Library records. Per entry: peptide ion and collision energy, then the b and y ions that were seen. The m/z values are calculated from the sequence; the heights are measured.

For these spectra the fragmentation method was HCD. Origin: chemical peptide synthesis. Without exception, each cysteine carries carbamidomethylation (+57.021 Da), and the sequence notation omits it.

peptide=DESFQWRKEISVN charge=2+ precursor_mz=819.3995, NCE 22
1. MZ=133.061 | height=9 | assignment=y1
2. MZ=232.129 | height=5 | assignment=y2
3. MZ=245.077 | height=8 | assignment=b2
4. MZ=319.161 | height=7 | assignment=y3
5. MZ=332.109 | height=6 | assignment=b3
6. MZ=432.245 | height=6 | assignment=y4
7. MZ=479.177 | height=3 | assignment=b4
8. MZ=561.288 | height=4 | assignment=y5
9. MZ=580.315 | height=3 | assignment=y9(2+)
10. MZ=603.781 | height=6 | assignment=b9(2+)
11. MZ=607.236 | height=5 | assignment=b5
12. MZ=653.849 | height=5 | assignment=y10(2+)
13. MZ=660.323 | height=39 | assignment=b10(2+)
14. MZ=697.365 | height=37 | assignment=y11(2+)
15. MZ=703.839 | height=19 | assignment=b11(2+)
16. MZ=753.373 | height=100 | assignment=b12(2+)
17. MZ=761.886 | height=54 | assignment=y12(2+)
18. MZ=793.315 | height=3 | assignment=b6
19. MZ=845.484 | height=8 | assignment=y7
20. MZ=949.416 | height=4 | assignment=b7
21. MZ=1031.563 | height=6 | assignment=y8
22. MZ=1077.511 | height=6 | assignment=b8
23. MZ=1206.554 | height=3 | assignment=b9
24. MZ=1319.638 | height=7 | assignment=b10

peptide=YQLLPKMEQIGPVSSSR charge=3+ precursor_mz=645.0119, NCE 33
1. MZ=175.119 | height=12 | assignment=y1
2. MZ=262.151 | height=2 | assignment=y2
3. MZ=292.129 | height=78 | assignment=b2
4. MZ=316.672 | height=16 | assignment=y6(2+)
5. MZ=345.182 | height=4 | assignment=y7(2+)
6. MZ=349.183 | height=5 | assignment=y3
7. MZ=405.213 | height=31 | assignment=b3
8. MZ=436.215 | height=31 | assignment=y4
9. MZ=502.268 | height=1 | assignment=b8(2+)
10. MZ=518.297 | height=4 | assignment=b4
11. MZ=535.283 | height=16 | assignment=y5
12. MZ=632.336 | height=54 | assignment=y6
13. MZ=659.843 | height=11 | assignment=y12(2+)
14. MZ=689.358 | height=100 | assignment=y7
15. MZ=708.369 | height=81 | assignment=y13(2+)
16. MZ=764.911 | height=12 | assignment=y14(2+)
17. MZ=802.442 | height=27 | assignment=y8
18. MZ=930.500 | height=14 | assignment=y9
19. MZ=1003.528 | height=4 | assignment=b8
20. MZ=1059.543 | height=16 | assignment=y10
21. MZ=1131.587 | height=10 | assignment=b9
22. MZ=1190.583 | height=25 | assignment=y11
23. MZ=1301.692 | height=1 | assignment=b11
24. MZ=1318.678 | height=2 | assignment=y12
25. MZ=1415.731 | height=8 | assignment=y13

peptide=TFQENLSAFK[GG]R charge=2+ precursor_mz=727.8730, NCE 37
1. MZ=175.119 | height=26 | assignment=y1
2. MZ=249.123 | height=15 | assignment=b2
3. MZ=377.182 | height=9 | assignment=b3
4. MZ=417.257 | height=9 | assignment=y2
5. MZ=506.225 | height=5 | assignment=b4
6. MZ=564.325 | height=21 | assignment=y3
7. MZ=635.362 | height=33 | assignment=y4
8. MZ=722.394 | height=100 | assignment=y5
9. MZ=733.352 | height=1 | assignment=b6
10. MZ=835.478 | height=35 | assignment=y6
11. MZ=949.521 | height=62 | assignment=y7
12. MZ=1078.564 | height=60 | assignment=y8
13. MZ=1206.623 | height=31 | assignment=y9
14. MZ=1353.691 | height=1 | assignment=y10

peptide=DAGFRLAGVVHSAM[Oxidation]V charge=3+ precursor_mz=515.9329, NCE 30
1. MZ=118.086 | height=28 | assignment=y1
2. MZ=187.071 | height=43 | assignment=b2
3. MZ=244.093 | height=7 | assignment=b3
4. MZ=265.122 | height=8 | assignment=y2
5. MZ=330.677 | height=4 | assignment=b6(2+)
6. MZ=408.208 | height=2 | assignment=y8(2+)
7. MZ=423.191 | height=3 | assignment=y4
8. MZ=547.262 | height=3 | assignment=b5
9. MZ=560.250 | height=6 | assignment=y5
10. MZ=562.304 | height=12 | assignment=b11(2+)
11. MZ=578.319 | height=5 | assignment=y11(2+)
12. MZ=605.820 | height=18 | assignment=b12(2+)
13. MZ=641.339 | height=36 | assignment=b13(2+)
14. MZ=651.853 | height=9 | assignment=y12(2+)
15. MZ=659.318 | height=7 | assignment=y6
16. MZ=660.346 | height=8 | assignment=b6
17. MZ=680.364 | height=100 | assignment=y13(2+)
18. MZ=714.856 | height=57 | assignment=b14(2+)
19. MZ=731.383 | height=5 | assignment=b7
20. MZ=788.405 | height=15 | assignment=b8
21. MZ=815.408 | height=9 | assignment=y8
22. MZ=887.473 | height=10 | assignment=b9
23. MZ=986.542 | height=9 | assignment=b10